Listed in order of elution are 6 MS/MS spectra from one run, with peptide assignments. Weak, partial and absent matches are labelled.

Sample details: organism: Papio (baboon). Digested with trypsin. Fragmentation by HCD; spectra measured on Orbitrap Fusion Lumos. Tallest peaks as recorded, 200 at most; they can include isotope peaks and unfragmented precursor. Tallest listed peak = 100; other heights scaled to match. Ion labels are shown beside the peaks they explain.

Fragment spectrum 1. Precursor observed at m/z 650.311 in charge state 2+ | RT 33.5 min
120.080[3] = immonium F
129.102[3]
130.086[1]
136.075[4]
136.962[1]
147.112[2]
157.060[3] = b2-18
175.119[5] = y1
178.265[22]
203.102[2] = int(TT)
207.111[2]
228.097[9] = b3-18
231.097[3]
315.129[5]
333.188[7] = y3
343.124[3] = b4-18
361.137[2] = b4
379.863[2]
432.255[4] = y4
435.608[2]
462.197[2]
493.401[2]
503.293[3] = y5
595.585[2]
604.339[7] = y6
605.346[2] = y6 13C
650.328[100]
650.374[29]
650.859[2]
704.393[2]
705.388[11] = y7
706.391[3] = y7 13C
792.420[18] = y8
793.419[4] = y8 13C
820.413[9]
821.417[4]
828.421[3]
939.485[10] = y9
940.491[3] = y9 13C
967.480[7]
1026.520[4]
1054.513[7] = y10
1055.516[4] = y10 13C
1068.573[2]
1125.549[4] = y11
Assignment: SSAS(fo)FSTTAVSAR (confidence 55%); else SSASFS(fo)TTAVSAR (confidence 35%)
The peaks do not settle the modification site.
Protein match: Syntaxin-binding protein 1 (STXBP1, A0A096P203)

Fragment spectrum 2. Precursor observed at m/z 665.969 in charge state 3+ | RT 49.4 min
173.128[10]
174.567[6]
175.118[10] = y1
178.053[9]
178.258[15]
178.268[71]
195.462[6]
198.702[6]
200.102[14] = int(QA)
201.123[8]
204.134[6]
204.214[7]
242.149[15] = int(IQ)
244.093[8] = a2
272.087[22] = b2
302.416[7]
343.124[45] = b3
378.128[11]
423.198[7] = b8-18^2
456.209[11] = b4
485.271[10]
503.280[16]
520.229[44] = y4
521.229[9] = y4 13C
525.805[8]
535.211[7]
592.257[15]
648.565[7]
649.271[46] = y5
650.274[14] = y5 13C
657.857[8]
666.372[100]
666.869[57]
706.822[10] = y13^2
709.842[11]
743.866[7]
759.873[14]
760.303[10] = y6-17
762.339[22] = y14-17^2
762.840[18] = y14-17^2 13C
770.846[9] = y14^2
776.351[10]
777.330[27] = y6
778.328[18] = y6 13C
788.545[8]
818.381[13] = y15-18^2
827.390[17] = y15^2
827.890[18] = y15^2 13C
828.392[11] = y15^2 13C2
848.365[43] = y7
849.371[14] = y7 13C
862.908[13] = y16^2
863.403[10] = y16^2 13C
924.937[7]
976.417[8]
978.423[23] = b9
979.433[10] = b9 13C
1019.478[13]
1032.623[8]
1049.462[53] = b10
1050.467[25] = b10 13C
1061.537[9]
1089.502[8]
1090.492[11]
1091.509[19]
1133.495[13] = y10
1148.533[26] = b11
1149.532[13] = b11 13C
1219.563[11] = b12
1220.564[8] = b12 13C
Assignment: (fo)-NEAIQAAHDAVAQEGQC(cam)R (confidence 85%); else something else (confidence 15%)
Monoisotopic mass: 1994.8865 Da; Protein match: Ubiquitin carboxyl-terminal hydrolase (UCHL1, A0A096MWM7)

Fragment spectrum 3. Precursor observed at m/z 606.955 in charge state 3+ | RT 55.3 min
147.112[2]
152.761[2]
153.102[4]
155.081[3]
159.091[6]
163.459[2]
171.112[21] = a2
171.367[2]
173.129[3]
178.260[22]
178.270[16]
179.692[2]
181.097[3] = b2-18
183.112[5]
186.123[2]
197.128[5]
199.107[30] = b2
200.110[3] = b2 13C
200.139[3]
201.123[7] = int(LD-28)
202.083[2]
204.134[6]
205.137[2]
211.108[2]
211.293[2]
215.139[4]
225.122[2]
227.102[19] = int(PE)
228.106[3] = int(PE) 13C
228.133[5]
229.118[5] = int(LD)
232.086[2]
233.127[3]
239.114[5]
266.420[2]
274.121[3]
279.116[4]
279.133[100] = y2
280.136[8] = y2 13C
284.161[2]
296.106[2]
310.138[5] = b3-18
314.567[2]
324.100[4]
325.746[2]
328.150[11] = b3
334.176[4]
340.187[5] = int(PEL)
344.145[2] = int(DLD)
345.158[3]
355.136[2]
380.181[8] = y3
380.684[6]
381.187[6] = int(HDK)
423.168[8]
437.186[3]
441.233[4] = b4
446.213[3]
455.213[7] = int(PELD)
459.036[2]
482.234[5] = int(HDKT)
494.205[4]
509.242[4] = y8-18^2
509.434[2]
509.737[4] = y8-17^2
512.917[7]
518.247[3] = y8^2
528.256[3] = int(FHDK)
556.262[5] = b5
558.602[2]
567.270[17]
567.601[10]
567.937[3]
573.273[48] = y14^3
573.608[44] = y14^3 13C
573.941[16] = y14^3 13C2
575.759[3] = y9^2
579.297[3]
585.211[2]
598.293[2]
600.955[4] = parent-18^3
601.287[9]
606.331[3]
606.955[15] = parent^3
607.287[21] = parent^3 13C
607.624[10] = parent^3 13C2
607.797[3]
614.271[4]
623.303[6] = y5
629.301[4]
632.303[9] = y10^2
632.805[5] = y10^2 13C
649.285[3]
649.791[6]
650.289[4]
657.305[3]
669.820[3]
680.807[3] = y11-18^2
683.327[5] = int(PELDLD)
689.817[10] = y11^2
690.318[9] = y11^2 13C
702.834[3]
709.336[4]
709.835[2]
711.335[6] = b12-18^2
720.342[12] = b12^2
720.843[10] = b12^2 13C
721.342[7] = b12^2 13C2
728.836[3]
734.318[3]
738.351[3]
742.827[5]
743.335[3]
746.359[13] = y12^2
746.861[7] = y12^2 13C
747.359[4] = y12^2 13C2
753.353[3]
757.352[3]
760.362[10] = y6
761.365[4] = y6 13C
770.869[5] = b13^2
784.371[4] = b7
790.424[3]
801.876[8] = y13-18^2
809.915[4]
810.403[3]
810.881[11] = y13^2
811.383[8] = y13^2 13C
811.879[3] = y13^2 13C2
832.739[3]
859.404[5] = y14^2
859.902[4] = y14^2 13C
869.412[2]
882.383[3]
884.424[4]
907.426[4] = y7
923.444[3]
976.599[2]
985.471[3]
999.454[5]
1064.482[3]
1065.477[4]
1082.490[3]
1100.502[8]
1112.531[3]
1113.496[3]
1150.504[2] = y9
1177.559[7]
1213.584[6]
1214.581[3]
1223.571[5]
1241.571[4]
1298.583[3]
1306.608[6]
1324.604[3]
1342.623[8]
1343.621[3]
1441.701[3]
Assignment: TPELDLDQFHDKTPY (confidence 99%)
Monoisotopic mass: 1817.8472 Da; Protein match: Calnexin (CANX, A0A096MNZ8)

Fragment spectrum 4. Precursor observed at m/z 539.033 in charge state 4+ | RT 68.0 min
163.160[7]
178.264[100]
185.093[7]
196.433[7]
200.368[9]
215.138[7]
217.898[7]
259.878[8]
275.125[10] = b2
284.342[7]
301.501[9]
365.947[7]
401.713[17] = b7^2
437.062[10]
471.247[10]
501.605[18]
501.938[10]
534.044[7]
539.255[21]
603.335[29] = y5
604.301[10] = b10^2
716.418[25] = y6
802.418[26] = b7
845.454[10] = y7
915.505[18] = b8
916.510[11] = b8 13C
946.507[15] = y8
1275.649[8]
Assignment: HHISIAE(me)IYETELVDIEK (confidence 30%); else something else (confidence 70%)

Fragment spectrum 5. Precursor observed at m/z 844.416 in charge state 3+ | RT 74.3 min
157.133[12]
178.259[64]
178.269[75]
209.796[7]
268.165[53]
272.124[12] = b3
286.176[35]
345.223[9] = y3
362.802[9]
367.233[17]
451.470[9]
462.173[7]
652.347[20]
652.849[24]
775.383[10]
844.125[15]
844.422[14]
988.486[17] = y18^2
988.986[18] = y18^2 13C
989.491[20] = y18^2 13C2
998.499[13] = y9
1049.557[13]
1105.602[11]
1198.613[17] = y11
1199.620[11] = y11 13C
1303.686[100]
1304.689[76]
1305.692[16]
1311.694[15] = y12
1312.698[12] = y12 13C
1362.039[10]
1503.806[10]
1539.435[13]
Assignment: DGVANVSFEDSVISLSGDH(cam)SIIGR (confidence 35%); else DGVANVSFEDSVISLSGD(cam)HSIIGR (confidence 5%); else something else (confidence 60%)
The peaks do not settle the modification site.

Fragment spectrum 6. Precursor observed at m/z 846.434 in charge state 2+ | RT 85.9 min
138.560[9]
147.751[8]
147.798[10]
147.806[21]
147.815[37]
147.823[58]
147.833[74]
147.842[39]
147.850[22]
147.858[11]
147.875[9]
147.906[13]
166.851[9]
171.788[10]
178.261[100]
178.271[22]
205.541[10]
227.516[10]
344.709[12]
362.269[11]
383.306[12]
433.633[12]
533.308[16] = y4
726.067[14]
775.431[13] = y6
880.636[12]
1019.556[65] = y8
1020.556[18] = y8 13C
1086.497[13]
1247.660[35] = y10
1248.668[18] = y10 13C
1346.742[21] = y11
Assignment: SGSNVDLPFLEWVTK (confidence 90%)
Monoisotopic mass: 1690.8566 Da; Protein match: Guanine deaminase (GDA, A0A8I5MZX5)